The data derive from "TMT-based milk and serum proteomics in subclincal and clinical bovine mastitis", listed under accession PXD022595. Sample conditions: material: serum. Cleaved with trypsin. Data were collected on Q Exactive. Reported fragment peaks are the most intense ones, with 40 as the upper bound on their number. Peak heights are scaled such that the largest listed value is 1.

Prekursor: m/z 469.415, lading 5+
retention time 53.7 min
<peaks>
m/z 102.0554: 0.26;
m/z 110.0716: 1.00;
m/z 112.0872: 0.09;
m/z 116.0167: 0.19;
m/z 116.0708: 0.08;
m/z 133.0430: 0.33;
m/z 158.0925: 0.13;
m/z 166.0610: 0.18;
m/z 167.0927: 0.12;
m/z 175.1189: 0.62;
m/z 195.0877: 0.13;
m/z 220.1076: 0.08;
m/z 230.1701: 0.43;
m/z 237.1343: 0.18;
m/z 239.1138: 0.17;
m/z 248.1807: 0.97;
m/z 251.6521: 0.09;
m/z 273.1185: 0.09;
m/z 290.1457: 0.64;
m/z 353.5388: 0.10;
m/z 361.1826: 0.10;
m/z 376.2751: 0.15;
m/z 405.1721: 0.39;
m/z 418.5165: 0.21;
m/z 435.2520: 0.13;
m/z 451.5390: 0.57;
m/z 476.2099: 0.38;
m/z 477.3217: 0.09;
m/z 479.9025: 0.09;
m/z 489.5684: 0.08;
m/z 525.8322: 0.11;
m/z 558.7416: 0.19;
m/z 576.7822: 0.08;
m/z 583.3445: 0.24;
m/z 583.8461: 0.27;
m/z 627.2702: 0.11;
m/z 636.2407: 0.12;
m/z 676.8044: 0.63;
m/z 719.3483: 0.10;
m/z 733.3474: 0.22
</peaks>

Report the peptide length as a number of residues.
Its length is 17 residues.

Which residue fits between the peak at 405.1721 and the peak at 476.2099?
The distance between the peaks is 71.0378, which fits the residue mass of alanine (A), 71.0371.

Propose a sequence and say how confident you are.
  VHK[TMT6plex]EC[Carbamidomethyl]C[Carbamidomethyl]HGDLLEC[Carbamidomethyl]ADDR (secure)

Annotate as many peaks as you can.
175.1189 y1; 290.1457 y2; 405.1721 y3; 476.2099 y4; 636.2407 y5; 237.1343 b2; 676.8044 b9++; 451.5390 b9+++; 733.3474 b10++; 158.0925 y1-NH3; 273.1185 y2-NH3; 167.0927 int(HG-CO); 195.0877 int(HG); 102.0554 imm E; 110.0716 imm H; 112.0872 imm R-NH3; 133.0430 imm C(cam); 230.1701 whole tag

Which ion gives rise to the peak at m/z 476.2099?
m/z 476.2099 is due to y4, that is, the last 4 residues (ADDR), charge 1+.